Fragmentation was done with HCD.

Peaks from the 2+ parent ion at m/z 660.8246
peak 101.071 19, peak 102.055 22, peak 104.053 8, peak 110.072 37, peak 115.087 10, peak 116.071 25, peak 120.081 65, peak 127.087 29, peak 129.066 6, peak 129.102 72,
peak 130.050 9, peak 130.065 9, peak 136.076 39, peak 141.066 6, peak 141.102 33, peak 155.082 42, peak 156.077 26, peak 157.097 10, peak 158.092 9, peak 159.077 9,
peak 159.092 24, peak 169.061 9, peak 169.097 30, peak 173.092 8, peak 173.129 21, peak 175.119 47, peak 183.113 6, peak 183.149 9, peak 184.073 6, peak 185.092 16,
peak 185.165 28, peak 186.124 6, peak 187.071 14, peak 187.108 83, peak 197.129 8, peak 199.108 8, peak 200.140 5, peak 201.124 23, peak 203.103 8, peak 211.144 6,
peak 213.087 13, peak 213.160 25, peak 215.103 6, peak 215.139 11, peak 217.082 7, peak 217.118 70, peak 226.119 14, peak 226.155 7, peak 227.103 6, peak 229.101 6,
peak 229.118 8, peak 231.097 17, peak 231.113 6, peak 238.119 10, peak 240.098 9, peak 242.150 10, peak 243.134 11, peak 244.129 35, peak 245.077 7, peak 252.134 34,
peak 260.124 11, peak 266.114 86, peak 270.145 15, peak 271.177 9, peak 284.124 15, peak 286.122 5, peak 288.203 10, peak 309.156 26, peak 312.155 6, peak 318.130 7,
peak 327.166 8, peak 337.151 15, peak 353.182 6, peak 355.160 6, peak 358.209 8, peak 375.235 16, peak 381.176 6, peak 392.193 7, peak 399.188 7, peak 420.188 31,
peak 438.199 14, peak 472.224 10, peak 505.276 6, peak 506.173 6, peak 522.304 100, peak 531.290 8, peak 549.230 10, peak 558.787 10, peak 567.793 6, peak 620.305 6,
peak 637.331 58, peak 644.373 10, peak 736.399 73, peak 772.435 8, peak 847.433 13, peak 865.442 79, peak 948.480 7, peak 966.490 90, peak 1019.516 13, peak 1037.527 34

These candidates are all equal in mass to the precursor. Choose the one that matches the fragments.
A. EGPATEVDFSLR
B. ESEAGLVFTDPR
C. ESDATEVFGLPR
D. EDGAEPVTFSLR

A, which is EGPATEVDFSLR. Compare the matched b and y ions: 13 for A, 2 for B, 2 for C and 5 for D.

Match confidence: 0.99
Fragment ions:
ion	m/z
a1	102.055
immonium F	120.081
internal-GP-CO	127.087
internal-PA-CO	141.102
internal-GP	155.082
y1-NH3	158.092
a2	159.077
b2-H2O	169.061
internal-PA	169.097
internal-AT	173.092
internal-SL-CO	173.129
y1	175.119
internal-SL-H2O	183.113
b2	187.071
internal-VD-CO	187.108
internal-SL	201.124
internal-TE-CO	203.103
internal-TE-H2O	213.087
internal-VD	215.103
internal-GPA	226.119
internal-EV	229.118
internal-TE	231.097
internal-PAT-H2O	252.134
b3-H2O	266.114
internal-PAT	270.145
y2-NH3	271.177
b3	284.124
y2	288.203
a4	327.166
b4-H2O	337.151
b4	355.160
y3-NH3	358.209
y3	375.235
internal-PATE	399.188
b5-H2O	438.199
y4-NH3	505.276
y4	522.304
y10-H2O++	558.787
y10++	567.793
y5-NH3	620.305
y5	637.331
y6	736.399
y7-H2O	847.433
y7	865.442
y8-H2O	948.480
y8	966.490
y9-H2O	1019.516
y9	1037.527